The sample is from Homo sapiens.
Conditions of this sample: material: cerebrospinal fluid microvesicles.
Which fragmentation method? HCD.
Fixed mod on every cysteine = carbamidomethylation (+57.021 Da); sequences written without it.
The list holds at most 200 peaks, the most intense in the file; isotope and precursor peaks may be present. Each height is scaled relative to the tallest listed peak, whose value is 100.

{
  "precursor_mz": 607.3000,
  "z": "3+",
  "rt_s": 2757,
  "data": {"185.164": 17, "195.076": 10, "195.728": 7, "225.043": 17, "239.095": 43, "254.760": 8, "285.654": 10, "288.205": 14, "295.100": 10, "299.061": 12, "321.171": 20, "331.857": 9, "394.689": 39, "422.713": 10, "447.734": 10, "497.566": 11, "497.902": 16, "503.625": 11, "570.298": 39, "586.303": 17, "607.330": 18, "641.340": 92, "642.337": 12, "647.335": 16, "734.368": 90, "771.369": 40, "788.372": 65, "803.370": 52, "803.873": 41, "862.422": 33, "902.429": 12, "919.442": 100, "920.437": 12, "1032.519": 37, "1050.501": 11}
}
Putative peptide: RGEVQAM[+15.9949]LGQSTEELR
Est. probability: 99%
Calculated mass: 1818.8894 Da
Explained intensity: 61%
Cleavages seen: 8 of 15
Order not fixed by the main ion series: R1-Q5, T12-E14, L15-R16
Marked peaks:
285.654	b5^2
288.205	y2
321.171	b6^2
394.689	b7^2
422.713	y7-18^2
570.298	b5
641.340	b6
647.335	y5
734.368	y6
788.372	b7
862.422	y7
902.429	y8-17
919.442	y8
920.437	y8 isotope
1032.519	y9